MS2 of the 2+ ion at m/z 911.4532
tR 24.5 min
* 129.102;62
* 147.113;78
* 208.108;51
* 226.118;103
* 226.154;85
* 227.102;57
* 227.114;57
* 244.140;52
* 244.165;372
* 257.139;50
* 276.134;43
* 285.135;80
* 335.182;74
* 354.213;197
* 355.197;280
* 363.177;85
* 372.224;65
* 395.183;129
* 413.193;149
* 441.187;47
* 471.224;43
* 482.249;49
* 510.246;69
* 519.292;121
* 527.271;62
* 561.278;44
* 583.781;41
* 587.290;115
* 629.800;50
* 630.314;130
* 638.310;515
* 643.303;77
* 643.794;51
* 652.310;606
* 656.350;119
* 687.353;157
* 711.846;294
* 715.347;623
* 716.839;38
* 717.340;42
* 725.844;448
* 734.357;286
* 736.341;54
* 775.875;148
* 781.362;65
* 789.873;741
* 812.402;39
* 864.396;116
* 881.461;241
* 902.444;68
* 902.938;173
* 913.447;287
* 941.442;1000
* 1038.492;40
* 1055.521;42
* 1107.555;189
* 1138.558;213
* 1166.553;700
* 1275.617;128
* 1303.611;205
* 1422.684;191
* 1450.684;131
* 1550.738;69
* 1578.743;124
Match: SRGAGSAQPEPQHFQPK (high)
Modifications: none
Calculated monoisotopic mass: 1820.8918 Da
Precursor error: +0.0 ppm
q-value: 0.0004
Organism: Homo sapiens
Order not fixed by the main ion series: S1-R2, G3-A7
Ions assigned: 147.113 y1; 244.165 y2; 372.224 y3; 519.292 y4; 656.350 y5; 881.461 y7; 1107.555 y9; 244.140 b2; 587.290 b7; 715.347 b8; 812.402 b9; 941.442 b10; 471.224 b10 2+; 1038.492 b11; 1166.553 b12; 583.781 b12 2+; 1303.611 b13; 652.310 b13 2+; 1450.684 b14; 725.844 b14 2+; 1578.743 b15; 789.873 b15 2+; 129.102 y1-H2O; 226.154 y2-H2O; 354.213 y3-H2O; 355.197 y3-NH3; 227.114 b2-NH3; 643.303 b13-H2O 2+; 643.794 b13-NH3 2+; 716.839 b14-H2O 2+; 781.362 b15-NH3 2+; 687.353 a8; 913.447 a10; 1138.558 a12; 1275.617 a13; 1422.684 a14; 1550.738 a15; 902.444 p-H2O 2+; 902.938 p-NH3 2+; 226.118 QP internal; 227.102 PE internal; 257.139 HF-CO internal; 276.134 FQ internal; 285.135 HF internal; 363.177 PQH internal; 413.193 QHF internal; 510.246 PQHF internal; 736.341 PEPQHF internal; 717.340 b14-H2O 2+ 13C

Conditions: The proteins were cleaved with trypsin. Which instrument? Orbitrap Fusion.